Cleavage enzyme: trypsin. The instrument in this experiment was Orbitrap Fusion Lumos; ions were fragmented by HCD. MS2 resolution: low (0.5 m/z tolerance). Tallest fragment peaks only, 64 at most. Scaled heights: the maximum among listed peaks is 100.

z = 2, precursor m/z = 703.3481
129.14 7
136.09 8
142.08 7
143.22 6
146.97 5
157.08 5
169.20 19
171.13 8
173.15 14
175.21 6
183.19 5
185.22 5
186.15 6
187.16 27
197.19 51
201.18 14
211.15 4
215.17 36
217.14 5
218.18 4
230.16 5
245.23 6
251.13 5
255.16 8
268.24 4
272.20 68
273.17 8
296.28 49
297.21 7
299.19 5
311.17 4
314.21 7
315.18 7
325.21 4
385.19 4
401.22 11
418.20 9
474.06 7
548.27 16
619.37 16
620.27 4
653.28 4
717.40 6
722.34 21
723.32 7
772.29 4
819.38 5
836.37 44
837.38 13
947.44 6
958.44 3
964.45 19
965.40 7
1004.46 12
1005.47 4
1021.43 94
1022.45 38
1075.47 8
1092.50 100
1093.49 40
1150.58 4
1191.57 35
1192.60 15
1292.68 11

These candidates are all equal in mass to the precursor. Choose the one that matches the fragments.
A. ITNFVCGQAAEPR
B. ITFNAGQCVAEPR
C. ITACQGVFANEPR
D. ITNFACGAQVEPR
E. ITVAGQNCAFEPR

Answer: E

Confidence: very strong, 99%
Interpreted peaks:
ion	m/z
y1-H2O	157.08
y1	175.21
a2	187.16
b2-H2O	197.19
b2	215.17
y2-NH3	255.16
y2	272.20
b3-H2O	296.28
b3	314.21
b4	385.19
y3	401.22
y4	548.27
y5	619.37
y5+i	620.27
y6	722.34
y6+i	723.32
y7-NH3	819.38
y7	836.37
y7+i	837.38
y8-NH3	947.44
y8	964.45
y8+i	965.40
y9-NH3	1004.46
b10	1005.47
y9	1021.43
y9+i	1022.45
y10-NH3	1075.47
y10	1092.50
y10+i	1093.49
y11	1191.57
y11+i	1192.60
y12	1292.68